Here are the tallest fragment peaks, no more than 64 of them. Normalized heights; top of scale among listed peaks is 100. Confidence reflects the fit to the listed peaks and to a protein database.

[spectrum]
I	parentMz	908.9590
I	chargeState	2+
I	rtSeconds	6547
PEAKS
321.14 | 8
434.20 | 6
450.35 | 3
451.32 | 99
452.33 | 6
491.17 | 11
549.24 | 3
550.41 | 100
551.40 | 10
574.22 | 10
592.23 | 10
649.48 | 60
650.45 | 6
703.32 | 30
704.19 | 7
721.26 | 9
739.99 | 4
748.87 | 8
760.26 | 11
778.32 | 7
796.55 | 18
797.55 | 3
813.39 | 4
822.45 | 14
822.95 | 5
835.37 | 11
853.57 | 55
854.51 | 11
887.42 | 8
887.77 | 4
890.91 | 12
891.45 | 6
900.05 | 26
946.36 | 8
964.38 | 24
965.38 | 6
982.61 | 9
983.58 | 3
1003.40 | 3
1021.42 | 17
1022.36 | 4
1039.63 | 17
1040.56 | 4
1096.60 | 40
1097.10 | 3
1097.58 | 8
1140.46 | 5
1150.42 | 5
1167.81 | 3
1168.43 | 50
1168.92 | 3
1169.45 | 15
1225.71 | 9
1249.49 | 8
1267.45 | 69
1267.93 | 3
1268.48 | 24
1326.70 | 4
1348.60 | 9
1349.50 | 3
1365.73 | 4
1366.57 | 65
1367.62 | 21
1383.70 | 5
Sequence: (+42.01)-MM(+15.99)LGTEGGEGFVVK(+304.21)
Confidence: secure, 98%
Modifications: acetylation on the N-terminus, oxidation on M2 and a TMTpro tag on K14; Molecular formula: C73[13C]7H130N16[15N]2O25S2; Calculated monoisotopic mass: 1815.9071 Da; Precursor error: -2.0 ppm; Share of listed intensity explained: 90%; Cleavages seen: 13 of 13; Protein match: Heterogeneous nuclear ribonucleoprotein H (HNRNPH1, P31943); Taxon: Homo sapiens; Observed mass: 1815.903 Da
What each peak is: [(451.32, "y_1"), (550.41, "y_2"), (649.48, "y_3"), (796.55, "y_4"), (853.57, "y_5"), (982.61, "y_6"), (1039.63, "y_7"), (1096.60, "y_8"), (1225.71, "y_9"), (1326.70, "y_10"), (1383.70, "y_11"), (748.87, "y_12++"), (822.45, "y_13++"), (321.14, "b_2"), (434.20, "b_3"), (491.17, "b_4"), (592.23, "b_5"), (721.26, "b_6"), (778.32, "b_7"), (835.37, "b_8"), (964.38, "b_9"), (1021.42, "b_10"), (1168.43, "b_11"), (1267.45, "b_12"), (1366.57, "b_13"), (1365.73, "y_11-H2O"), (813.39, "y_13-H2O++"), (574.22, "b_5-H2O"), (703.32, "b_6-H2O"), (760.26, "b_7-H2O"), (946.36, "b_9-H2O"), (1003.40, "b_10-H2O"), (1150.42, "b_11-H2O"), (1249.49, "b_12-H2O"), (1348.60, "b_13-H2O"), (1140.46, "a_11"), (900.05, "prec-H2O++"), (452.33, "y_1 13C"), (551.40, "y_2 13C"), (650.45, "y_3 13C"), (704.19, "b_6-H2O 13C"), (797.55, "y_4 13C"), (854.51, "y_5 13C"), (965.38, "b_9 13C"), (983.58, "y_6 13C"), (1022.36, "b_10 13C"), (1040.56, "y_7 13C"), (1349.50, "b_13-H2O 13C"), (1367.62, "b_13 13C")]

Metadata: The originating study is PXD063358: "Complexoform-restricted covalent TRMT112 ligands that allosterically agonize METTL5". Source organism: Homo sapiens. Recorded for this sample: strain: Ramos; material: cells; extract: streptavidin enrichment of probe-labelled proteins (protein-directed ABPP); method: TMT multiplex, MS3, Orbitrap; multiplexed conditions: DMSO or competitors FWG-1A, FWG-1B, FWG-2A, FWG-2B (50 µM, 3 h) followed by alkyne probes FWG-3A, FWG-3B, FWG-4A, FWG-4B (10 µM, 1 h); fraction: 06. enzyme=trypsin. The fragmentation method was CID. MS2 resolution: low (0.5 m/z tolerance).